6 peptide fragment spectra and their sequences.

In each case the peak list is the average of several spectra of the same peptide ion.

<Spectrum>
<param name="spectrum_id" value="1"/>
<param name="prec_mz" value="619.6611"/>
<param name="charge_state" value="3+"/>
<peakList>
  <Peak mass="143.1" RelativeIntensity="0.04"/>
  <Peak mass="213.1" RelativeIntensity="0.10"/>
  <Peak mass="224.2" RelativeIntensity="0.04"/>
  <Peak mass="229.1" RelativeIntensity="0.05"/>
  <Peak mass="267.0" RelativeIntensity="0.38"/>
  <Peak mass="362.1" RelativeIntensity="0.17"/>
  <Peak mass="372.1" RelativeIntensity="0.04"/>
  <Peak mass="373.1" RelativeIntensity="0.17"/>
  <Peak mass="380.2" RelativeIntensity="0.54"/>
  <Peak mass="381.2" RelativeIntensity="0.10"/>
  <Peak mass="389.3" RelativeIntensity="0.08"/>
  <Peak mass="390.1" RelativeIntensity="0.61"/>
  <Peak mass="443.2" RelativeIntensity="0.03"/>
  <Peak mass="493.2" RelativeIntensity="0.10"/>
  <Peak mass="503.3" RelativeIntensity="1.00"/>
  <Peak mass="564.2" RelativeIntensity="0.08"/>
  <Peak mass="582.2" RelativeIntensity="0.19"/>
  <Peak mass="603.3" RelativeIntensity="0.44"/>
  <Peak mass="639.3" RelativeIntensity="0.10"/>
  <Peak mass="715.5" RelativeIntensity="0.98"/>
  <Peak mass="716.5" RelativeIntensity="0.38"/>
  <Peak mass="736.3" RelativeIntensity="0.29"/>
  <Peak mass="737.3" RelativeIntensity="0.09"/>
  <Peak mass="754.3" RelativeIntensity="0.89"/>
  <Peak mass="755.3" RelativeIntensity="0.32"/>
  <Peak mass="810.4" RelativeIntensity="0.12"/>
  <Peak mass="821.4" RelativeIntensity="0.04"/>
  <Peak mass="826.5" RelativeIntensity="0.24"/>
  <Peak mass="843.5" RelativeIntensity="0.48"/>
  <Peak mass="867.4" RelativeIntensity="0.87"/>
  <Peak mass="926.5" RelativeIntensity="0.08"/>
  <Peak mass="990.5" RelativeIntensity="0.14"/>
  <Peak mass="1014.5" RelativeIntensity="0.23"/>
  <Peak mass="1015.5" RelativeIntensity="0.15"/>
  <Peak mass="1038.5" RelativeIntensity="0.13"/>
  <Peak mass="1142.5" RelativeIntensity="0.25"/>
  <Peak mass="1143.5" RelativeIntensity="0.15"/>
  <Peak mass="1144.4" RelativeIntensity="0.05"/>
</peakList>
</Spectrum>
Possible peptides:
1) EHIMAGDIFQIVLSQR - confident, 99%
Fragment annotation:
  267.0 b2
  362.1 b3-H2O
  372.1 y3-H2O
  373.1 y3-NH3
  380.2 b3
  381.2 b3 iso1
  390.1 y3
  493.2 b4-H2O
  503.3 y4
  564.2 b5-H2O
  582.2 b5
  639.3 b6
  715.5 y6
  716.5 y6 iso1
  736.3 b7-H2O
  737.3 b7-H2O iso1
  754.3 b7
  755.3 b7 iso1
  826.5 y7-NH3
  843.5 y7
  867.4 b8
  990.5 y8
  1014.5 b9
  1015.5 b9 iso1
  1142.5 b10
  1143.5 b10 iso1

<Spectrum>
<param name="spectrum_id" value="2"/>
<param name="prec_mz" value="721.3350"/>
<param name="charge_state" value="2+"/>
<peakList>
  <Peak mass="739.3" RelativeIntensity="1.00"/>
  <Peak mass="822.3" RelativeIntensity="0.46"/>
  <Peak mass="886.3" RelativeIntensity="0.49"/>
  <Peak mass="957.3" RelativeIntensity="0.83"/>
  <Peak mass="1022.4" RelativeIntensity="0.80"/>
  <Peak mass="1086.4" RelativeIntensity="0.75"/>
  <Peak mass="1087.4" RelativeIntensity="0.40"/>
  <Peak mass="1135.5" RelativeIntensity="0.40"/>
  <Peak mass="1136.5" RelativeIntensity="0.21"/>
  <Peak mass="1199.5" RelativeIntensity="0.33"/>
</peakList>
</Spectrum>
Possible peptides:
1) EIIEAM(ox)SSFNER - fairly confident, 90%
Fragment annotation:
  739.3 y6
  886.3 y7
  957.3 y8
  1086.4 y9
  1087.4 y9 iso1
  1199.5 y10

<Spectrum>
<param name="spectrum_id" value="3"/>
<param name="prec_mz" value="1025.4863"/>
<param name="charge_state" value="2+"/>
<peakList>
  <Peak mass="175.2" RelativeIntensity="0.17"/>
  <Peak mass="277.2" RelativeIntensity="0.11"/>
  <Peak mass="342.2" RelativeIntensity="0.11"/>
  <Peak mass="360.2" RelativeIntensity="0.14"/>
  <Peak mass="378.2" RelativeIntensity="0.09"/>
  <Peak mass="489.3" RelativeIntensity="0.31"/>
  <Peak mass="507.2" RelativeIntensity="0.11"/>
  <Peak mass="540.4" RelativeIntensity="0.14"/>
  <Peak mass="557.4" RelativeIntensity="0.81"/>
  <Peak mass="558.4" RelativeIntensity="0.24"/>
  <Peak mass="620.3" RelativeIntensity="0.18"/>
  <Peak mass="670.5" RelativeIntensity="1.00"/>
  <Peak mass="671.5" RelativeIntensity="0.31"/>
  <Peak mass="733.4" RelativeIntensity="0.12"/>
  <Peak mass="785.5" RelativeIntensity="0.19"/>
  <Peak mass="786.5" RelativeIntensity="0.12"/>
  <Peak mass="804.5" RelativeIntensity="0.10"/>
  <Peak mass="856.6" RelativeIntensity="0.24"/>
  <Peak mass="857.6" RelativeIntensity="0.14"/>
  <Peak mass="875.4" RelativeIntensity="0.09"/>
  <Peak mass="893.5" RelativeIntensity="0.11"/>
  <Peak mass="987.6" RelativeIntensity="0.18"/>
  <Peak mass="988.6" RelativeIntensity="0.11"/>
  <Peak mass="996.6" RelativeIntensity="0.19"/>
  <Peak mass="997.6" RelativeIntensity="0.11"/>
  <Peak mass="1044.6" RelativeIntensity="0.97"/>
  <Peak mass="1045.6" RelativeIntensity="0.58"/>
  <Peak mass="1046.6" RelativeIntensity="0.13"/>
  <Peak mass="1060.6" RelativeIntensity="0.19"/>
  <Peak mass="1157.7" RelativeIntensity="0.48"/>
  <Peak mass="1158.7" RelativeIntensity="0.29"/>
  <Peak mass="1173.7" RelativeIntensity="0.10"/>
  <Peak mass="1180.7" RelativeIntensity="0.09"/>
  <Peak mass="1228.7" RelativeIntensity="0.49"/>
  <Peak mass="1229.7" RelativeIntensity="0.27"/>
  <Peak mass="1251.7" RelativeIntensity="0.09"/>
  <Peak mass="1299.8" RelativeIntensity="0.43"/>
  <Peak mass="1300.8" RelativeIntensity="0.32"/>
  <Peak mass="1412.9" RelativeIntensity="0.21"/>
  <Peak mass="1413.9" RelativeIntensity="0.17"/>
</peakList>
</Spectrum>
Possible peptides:
1) ETM(ox)EMLAALGMADLPGVER - confident, 99%
Fragment annotation:
  175.2 y1
  360.2 b3-H2O
  378.2 b3
  489.3 b4-H2O
  507.2 b4
  540.4 y5-NH3
  557.4 y5
  558.4 y5 iso1
  620.3 b5-H2O
  670.5 y6
  671.5 y6 iso1
  733.4 b6-H2O
  785.5 y7
  786.5 y7 iso1
  804.5 b7-H2O
  856.6 y8
  857.6 y8 iso1
  875.4 b8-H2O
  893.5 b8
  987.6 y9
  1044.6 y10
  1045.6 y10 iso1
  1157.7 y11
  1158.7 y11 iso1
  1228.7 y12
  1229.7 y12 iso1
  1299.8 y13
  1300.8 y13 iso1
  1412.9 y14
  1413.9 y14 iso1

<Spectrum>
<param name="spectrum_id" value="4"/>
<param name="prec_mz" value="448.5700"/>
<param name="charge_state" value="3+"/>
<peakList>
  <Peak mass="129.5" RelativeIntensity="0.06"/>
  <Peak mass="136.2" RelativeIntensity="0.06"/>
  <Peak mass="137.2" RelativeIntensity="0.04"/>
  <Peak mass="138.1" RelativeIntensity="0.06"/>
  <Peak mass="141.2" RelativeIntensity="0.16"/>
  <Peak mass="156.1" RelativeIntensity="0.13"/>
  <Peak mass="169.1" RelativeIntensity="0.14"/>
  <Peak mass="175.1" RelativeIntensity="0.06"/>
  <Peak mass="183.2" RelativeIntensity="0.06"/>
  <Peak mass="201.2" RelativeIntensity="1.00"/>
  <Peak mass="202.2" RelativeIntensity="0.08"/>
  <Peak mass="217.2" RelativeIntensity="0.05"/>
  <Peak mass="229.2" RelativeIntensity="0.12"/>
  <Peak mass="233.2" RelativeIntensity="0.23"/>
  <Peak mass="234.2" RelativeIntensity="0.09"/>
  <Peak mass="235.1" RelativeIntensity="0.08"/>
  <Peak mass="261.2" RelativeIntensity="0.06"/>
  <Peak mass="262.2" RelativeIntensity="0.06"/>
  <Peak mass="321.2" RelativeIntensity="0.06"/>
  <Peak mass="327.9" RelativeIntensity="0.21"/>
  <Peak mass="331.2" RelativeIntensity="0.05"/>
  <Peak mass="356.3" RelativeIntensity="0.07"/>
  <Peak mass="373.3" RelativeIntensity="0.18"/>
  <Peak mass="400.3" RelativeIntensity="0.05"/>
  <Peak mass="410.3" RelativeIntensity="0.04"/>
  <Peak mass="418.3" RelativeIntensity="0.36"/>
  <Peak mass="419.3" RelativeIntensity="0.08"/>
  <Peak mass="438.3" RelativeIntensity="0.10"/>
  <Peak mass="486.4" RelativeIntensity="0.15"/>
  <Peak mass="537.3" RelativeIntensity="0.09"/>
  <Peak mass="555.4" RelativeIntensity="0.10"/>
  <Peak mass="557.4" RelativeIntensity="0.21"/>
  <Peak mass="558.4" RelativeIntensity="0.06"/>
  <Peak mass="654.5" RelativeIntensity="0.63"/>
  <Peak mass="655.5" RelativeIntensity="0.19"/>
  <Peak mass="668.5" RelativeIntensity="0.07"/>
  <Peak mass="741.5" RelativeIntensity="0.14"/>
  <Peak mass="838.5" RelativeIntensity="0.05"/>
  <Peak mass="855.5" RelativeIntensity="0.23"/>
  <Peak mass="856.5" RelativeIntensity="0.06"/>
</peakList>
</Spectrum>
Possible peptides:
1) DILFNSVHPSSK - confident, 99%
Fragment annotation:
  201.2 a2
  217.2 y2-NH3
  229.2 b2
  234.2 y2
  321.2 y3
  327.9 y6^2+
  400.3 y4-H2O
  410.3 y11^3+
  418.3 y4
  419.3 y4 iso1
  537.3 y5-H2O
  555.4 y5
  654.5 y6
  655.5 y6 iso1
  741.5 y7
  838.5 y8-NH3
  855.5 y8
  856.5 y8 iso1

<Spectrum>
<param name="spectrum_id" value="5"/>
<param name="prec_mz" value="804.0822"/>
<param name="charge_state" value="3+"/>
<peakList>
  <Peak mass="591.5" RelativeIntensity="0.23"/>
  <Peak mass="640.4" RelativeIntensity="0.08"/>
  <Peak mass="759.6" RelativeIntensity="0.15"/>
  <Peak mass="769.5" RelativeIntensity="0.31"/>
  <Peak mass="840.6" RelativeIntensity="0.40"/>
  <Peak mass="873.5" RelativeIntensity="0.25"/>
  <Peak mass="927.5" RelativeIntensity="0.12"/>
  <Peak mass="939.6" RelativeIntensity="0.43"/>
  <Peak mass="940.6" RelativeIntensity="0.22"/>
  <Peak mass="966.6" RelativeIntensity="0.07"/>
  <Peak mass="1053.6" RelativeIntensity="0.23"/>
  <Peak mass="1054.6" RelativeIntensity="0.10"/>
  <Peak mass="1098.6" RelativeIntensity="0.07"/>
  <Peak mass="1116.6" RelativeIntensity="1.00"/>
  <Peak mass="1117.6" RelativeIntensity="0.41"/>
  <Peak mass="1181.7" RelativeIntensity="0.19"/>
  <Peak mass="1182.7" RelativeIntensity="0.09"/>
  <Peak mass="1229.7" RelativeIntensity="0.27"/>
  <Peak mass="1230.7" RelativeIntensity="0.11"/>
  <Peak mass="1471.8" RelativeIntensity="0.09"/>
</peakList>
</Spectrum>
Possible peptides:
1) ERELLQAVNQLGDANEVLNER - fairly confident, 90%
Fragment annotation:
  591.5 b10^2+
  759.6 y6
  769.5 b6 or b14^2+
  840.6 b7
  873.5 y7
  927.5 y8-NH3
  939.6 b8
  1053.6 b9
  1054.6 b9 iso1
  1098.6 y10-H2O
  1116.6 y10
  1117.6 y10 iso1
  1181.7 b10
  1182.7 b10 iso1
  1229.7 y11
  1230.7 y11 iso1
  1471.8 y13

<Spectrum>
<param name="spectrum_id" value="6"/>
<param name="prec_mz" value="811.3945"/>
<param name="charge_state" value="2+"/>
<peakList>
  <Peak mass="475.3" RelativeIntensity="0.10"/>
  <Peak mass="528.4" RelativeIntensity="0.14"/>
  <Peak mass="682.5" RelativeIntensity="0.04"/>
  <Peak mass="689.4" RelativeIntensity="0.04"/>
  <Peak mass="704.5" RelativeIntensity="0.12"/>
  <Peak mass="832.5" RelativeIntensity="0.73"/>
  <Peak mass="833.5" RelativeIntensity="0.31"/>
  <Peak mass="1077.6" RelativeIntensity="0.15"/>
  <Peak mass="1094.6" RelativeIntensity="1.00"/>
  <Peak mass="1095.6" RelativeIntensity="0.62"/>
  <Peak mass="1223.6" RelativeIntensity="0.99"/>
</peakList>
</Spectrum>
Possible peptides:
1) DGLLEDFATQGGDRK - fairly confident, 90%
Fragment annotation:
  475.3 y4
  528.4 b5
  832.5 y8
  833.5 y8 iso1
  1077.6 y10-NH3
  1094.6 y10
  1095.6 y10 iso1
  1223.6 y11

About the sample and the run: Source organism: Zea mays. Fragmentation method: HCD. Expect fragment mass errors of up to 0.5 m/z.